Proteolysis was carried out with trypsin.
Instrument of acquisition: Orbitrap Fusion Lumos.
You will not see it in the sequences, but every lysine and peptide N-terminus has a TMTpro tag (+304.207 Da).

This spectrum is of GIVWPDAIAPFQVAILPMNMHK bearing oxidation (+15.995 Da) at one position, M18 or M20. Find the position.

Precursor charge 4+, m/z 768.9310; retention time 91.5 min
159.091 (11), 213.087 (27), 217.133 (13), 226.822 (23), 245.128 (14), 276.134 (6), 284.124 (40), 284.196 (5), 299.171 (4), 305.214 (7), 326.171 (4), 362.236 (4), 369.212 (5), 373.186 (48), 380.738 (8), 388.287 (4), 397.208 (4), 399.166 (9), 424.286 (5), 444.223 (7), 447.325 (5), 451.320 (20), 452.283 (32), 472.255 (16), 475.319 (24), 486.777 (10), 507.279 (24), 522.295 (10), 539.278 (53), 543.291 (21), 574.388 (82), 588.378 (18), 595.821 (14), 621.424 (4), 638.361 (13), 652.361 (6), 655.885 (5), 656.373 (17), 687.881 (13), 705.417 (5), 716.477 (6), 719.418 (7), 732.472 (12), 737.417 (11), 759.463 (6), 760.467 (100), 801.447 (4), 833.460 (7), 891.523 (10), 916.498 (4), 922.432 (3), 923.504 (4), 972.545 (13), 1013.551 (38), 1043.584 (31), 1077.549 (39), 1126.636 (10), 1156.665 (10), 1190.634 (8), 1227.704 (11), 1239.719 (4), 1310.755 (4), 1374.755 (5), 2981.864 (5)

Assigned site M18: GIVWPDAIAPFQVAILPM(+15.99)NMHK. M18 accounts for y3+ at 719.418 and y4+ at 833.460, which M20 cannot do.

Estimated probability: 0.99
Explained peaks: 451.320: y1+ +K; 588.378: y2+ +H; 719.418: y3+ +M; 833.460: y4+ +N; 1077.549: y6+ +PM(+15.99); 539.278: y6++; 1190.634: y7+ +L; 595.821: y7++; 652.361: y8++ +I; 1374.755: y9+ +A; 687.881: y9++; 737.417: y10++ +V; 801.447: y11++ +Q; 923.504: y13++ +PF; 362.236: b1+ +G; 475.319: b2+ +I; 574.388: b3+ +V; 760.467: b4+ +W; 972.545: b6+ +PD; 1043.584: b7+ +A; 1156.665: b8+ +I; 1227.704: b9+ +A; 916.498: y5-CH4SO+; 1013.551: y6-CH4SO+; 507.279: y6-CH4SO++; 1126.636: y7-CH4SO+; 1239.719: y8-CH4SO+; 1310.755: y9-CH4SO+; 655.885: y9-CH4SO++; 705.417: y10-CH4SO++; 447.325: a2+; 732.472: a4+; 213.087: internal-PD; 217.133: internal-PF-CO; 245.128: internal-PF; 276.134: internal-FQ; 284.124: internal-PDA; 284.196: internal-VAI; 299.171: internal-QVA; 373.186: internal-PFQ; 397.208: internal-PDAI; 399.166: internal-WPD; 444.223: internal-APFQ; 472.255: internal-PFQV; 543.291: internal-PFQVA; 656.373: internal-PFQVAI; 159.091: imm(W); 305.214: whole tag